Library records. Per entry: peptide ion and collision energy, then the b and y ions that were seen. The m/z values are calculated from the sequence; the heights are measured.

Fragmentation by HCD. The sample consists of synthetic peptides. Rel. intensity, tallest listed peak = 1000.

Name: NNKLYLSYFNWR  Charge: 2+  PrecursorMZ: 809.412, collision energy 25
(1443.706 10) [b11]
(1389.731 60) [y10]
(1261.636 620) [y9]
(1257.626 10) [b10]
(1148.552 1000) [y8]
(1143.583 20) [b9]
(996.515 20) [b8]
(985.489 500) [y7]
(872.405 550) [y6]
(833.452 50) [b7]
(785.373 180) [y5]
(752.391 80) [y11++]
(746.420 190) [b6]
(695.369 340) [y10++]
(633.336 240) [b5]
(622.310 110) [y4]
(475.241 60) [y3]
(470.272 550) [b4]
(361.198 40) [y2]
(357.188 240) [b3]
(229.093 200) [b2]
(175.119 40) [y1]

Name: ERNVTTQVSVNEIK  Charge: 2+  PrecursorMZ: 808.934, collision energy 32
(1470.755 208) [b13]
(1357.671 1000) [b12]
(1331.717 83) [y12]
(1228.628 292) [b11]
(1118.605 125) [y10]
(1114.585 417) [b10]
(1017.557 83) [y9]
(1015.517 375) [b9]
(928.485 500) [b8]
(829.416 417) [b7]
(788.451 125) [y7]
(744.412 250) [y13++]
(701.358 167) [b6]
(689.383 292) [y6]
(679.339 417) [b12++]
(614.818 83) [b11++]
(602.351 83) [y5]
(600.310 208) [b5]
(508.262 167) [b9++]
(503.282 375) [y4]
(499.262 417) [b4]
(464.746 125) [b8++]
(415.212 83) [b7++]
(389.239 167) [y3]
(286.151 83) [b2]
(260.197 708) [y2]
(147.113 583) [y1]

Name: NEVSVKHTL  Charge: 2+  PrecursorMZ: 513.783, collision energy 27
(912.515 20) [y8]
(895.463 10) [b8]
(794.416 40) [b7]
(783.472 690) [y7]
(684.404 800) [y6]
(597.372 110) [y5]
(529.262 10) [b5]
(498.303 160) [y4]
(456.761 150) [y8++]
(448.235 350) [b8++]
(430.193 70) [b4]
(397.711 50) [b7++]
(392.240 250) [y7++]
(370.208 190) [y3]
(343.161 420) [b3]
(342.706 20) [y6++]
(244.093 1000) [b2]
(233.150 210) [y2]
(132.102 10) [y1]

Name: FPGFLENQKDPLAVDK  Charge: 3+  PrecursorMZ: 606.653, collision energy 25
(885.504 38) [y8]
(835.941 462) [y15++]
(787.415 1000) [y14++]
(778.909 77) [b14++]
(758.904 115) [y13++]
(757.409 154) [y7]
(729.375 38) [b13++]
(685.370 231) [y12++]
(642.382 385) [y6]
(628.828 115) [y11++]
(588.788 308) [b10++]
(564.306 115) [y10++]
(449.218 38) [b4]
(432.245 38) [y4]
(361.208 77) [y3]
(321.695 77) [y6++]
(302.150 115) [b3]
(262.140 154) [y2]
(245.128 231) [b2]
(147.113 115) [y1]

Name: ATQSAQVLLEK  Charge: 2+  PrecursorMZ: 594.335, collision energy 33
(1015.578 290) [y9]
(887.520 1000) [y8]
(800.488 410) [y7]
(729.451 240) [y6]
(686.347 30) [b7]
(601.392 280) [y5]
(587.278 20) [b6]
(558.817 10) [y10++]
(508.293 40) [y9++]
(502.324 480) [y4]
(389.239 380) [y3]
(388.183 50) [b4]
(301.151 30) [b3]
(276.155 240) [y2]
(173.092 220) [b2]
(147.113 190) [y1]

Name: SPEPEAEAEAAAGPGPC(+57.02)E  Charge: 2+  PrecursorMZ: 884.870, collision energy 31
(1364.596 20) [b15]
(1210.522 50) [b13]
(1153.501 50) [b12]
(1082.464 70) [b11]
(1011.427 90) [b10]
(940.389 80) [b9]
(829.351 30) [y9]
(811.347 70) [b8]
(758.314 40) [y8]
(740.310 90) [b7]
(687.277 150) [y7]
(616.240 770) [y6]
(611.267 60) [b6]
(559.218 1000) [y5]
(540.230 60) [b5]
(462.165 200) [y4]
(405.144 760) [y3]
(314.135 70) [b3]
(308.091 160) [y2]
(185.092 50) [b2]
(148.060 20) [y1]

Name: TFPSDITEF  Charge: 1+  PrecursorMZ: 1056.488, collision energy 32
(955.441 95) [y8]
(808.372 1000) [y7]
(762.367 122) [b7]
(661.319 365) [b6]
(548.235 149) [b5]
(509.261 68) [y4]
(433.208 95) [b4]
(396.177 203) [y3]
(295.129 135) [y2]
(249.123 527) [b2]
(166.086 81) [y1]

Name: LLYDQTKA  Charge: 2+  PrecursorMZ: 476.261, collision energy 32
(838.430 290) [y7]
(725.346 1000) [y6]
(562.283 290) [y5]
(447.256 150) [y4]
(419.719 20) [y7++]
(363.177 20) [y6++]
(319.198 210) [y3]
(227.175 280) [b2]
(218.150 220) [y2]